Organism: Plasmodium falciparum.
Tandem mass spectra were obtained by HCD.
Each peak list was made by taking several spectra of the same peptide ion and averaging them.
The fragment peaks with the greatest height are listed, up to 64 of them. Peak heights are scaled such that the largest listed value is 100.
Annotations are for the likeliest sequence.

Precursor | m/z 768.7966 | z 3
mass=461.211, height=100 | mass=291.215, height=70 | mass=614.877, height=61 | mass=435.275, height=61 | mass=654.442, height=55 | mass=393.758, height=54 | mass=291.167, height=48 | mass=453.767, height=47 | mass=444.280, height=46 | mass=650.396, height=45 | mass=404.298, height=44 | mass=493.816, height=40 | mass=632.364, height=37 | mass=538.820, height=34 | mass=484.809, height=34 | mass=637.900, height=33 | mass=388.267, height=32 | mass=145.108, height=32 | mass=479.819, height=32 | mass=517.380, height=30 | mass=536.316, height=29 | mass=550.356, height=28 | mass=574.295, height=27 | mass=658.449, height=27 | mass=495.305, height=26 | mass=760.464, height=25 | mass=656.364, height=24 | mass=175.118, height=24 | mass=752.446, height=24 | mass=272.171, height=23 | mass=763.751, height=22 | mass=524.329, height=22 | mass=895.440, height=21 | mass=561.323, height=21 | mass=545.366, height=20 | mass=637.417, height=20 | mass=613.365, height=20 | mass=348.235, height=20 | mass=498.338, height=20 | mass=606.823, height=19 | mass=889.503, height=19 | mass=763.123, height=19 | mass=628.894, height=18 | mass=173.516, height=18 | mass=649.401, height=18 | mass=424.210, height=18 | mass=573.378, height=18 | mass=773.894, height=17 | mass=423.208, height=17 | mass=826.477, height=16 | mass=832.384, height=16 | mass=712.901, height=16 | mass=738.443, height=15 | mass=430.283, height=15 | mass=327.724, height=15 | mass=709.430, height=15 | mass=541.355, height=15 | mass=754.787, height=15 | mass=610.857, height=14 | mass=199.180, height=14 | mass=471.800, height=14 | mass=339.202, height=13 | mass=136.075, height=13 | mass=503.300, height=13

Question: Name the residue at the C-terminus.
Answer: Arginine [R].

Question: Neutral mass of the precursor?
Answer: Multiplying (m/z − 1.00728) by 3 gives a neutral mass of 2303.368 Da.

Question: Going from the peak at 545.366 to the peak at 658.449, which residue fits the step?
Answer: Observed 113.083, residue mass 113.084, matched to leucine or isoleucine (L/I).

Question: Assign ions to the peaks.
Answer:
y1+ +R: 175.118
y2+ +P: 272.171
y4+ +LR: 541.355
y5+ +L: 654.442
y5++: 327.724
y7++ +HD: 453.767
y8++ +V: 503.300
y9++ +A: 538.820
b2+ +[iTRAQ4plex]-QK[iTRAQ4plex]: 545.366
b3+ +L: 658.449
b4++ +Q: 393.758
b5++ +T: 444.280
b6++ +V: 493.816
b7++ +L: 550.356
b8++ +E: 614.877
b9++ +A: 650.396
y4-NH3+: 524.329
y5-NH3+: 637.417
y6-NH3+: 752.446
y7-NH3+: 889.503
b5-H2O++: 435.275
b6-H2O++: 484.809
p-NH3+++: 763.123
whole tag: 145.108

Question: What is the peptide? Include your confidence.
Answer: [iTRAQ4plex]-QK[iTRAQ4plex]LQTVLEAVHDLLRPR (secure, 99%)

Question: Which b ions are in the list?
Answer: b2, b3, b4, b5, b6, b7, b8 and b9.